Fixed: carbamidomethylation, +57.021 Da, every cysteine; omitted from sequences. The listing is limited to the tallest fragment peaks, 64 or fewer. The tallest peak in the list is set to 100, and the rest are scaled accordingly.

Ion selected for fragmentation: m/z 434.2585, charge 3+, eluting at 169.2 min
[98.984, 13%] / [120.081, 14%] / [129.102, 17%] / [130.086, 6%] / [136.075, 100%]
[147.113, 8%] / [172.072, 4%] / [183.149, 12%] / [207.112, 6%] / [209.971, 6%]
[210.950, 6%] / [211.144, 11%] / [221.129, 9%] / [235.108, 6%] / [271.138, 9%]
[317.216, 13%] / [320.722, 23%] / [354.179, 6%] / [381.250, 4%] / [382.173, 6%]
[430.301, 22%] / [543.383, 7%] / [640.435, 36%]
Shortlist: {"NGVVAGYPLIGLK": 0.50, "NGVVAGYPLLGLK": 0.50}
Mass alone cannot separate the I and L versions.
Observed mass: 1299.754 Da
Peak identities for the first candidate:
| m/z | ion |
|---|---|
| 129.102 | y1-H2O |
| 130.086 | y1-NH3 |
| 136.075 | imm. Y |
| 147.113 | y1 |
| 172.072 | b2 |
| 183.149 | internal-PL-CO |
| 211.144 | internal-PL |
| 271.138 | b3 |
| 317.216 | y3 |
| 320.722 | y6^2+ |
| 381.250 | internal-PLIG |
| 430.301 | y4 |
| 543.383 | y5 |
| 640.435 | y6 |

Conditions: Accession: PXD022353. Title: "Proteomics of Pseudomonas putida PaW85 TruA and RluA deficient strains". In terms of species, the sample is from Pseudomonas putida KT2440. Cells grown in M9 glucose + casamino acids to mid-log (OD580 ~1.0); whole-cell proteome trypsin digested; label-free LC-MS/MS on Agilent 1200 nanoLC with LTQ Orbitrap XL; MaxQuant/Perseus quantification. Sample details: strain: PaW85 (KT2440 isogenic); material: whole cells; genotype: truA deletion; medium: M9 glucose + casamino acids; time: mid-log phase. Proteolytic enzyme: trypsin. The mass spectrometer was LTQ Orbitrap XL.